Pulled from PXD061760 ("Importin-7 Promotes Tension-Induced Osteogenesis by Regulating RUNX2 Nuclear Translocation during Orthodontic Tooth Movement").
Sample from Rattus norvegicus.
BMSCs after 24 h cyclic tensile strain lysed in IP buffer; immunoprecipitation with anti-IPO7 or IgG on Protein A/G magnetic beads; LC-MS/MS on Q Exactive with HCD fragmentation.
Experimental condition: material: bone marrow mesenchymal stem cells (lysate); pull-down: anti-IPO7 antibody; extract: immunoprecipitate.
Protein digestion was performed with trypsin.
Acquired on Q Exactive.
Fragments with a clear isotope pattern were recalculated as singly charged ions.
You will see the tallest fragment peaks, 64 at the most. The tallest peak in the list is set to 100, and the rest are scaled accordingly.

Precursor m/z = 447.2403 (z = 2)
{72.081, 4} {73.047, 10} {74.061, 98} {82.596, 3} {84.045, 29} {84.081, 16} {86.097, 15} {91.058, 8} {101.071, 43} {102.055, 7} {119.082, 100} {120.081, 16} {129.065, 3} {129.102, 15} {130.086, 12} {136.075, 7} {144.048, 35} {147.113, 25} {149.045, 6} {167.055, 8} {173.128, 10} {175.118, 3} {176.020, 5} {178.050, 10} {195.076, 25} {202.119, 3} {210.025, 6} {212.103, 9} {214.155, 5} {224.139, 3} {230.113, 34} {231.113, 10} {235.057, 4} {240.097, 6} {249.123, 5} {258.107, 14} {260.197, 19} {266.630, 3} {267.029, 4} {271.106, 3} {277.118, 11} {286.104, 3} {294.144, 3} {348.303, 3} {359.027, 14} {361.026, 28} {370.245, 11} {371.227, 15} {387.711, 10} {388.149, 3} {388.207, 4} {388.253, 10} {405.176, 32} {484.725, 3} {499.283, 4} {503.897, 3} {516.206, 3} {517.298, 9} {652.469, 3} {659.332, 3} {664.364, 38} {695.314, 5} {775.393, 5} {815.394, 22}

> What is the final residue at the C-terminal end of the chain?
It is lysine (K).

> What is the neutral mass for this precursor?
892.466 Da. Working: subtract the proton mass 1.00728 from the m/z, then multiply by 2.

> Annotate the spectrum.
147.113 → y1
260.197 → y2
388.253 → y3
517.298 → y4
664.364 → y5
230.113 → b2
129.102 → y1-H2O
130.086 → y1-NH3
370.245 → y3-H2O
371.227 → y3-NH3
499.283 → y4-H2O
775.393 → y6-NH3
387.711 → y6-H2O++
212.103 → b2-H2O
74.061 → a1
202.119 → a2
405.176 → int(QFE)
84.045 → immonium E-H2O
84.081 → immonium K-NH3
86.097 → immonium L/I
101.071 → immonium Q
102.055 → immonium E
120.081 → immonium F

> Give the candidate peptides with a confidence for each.
TQFEQLK
Reliability: 0.99

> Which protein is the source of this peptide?
Plectin (Plec, P30427), residues 3466 to 3472 (shared; other genes: 1).

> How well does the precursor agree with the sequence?
The mass error is +0.7 ppm, as the calculated m/z is 447.2400.

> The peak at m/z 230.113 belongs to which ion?
m/z 230.113 is labelled b2, which refers to the first 2 residues (TQ), charge 1+.

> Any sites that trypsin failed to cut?
Count: 0.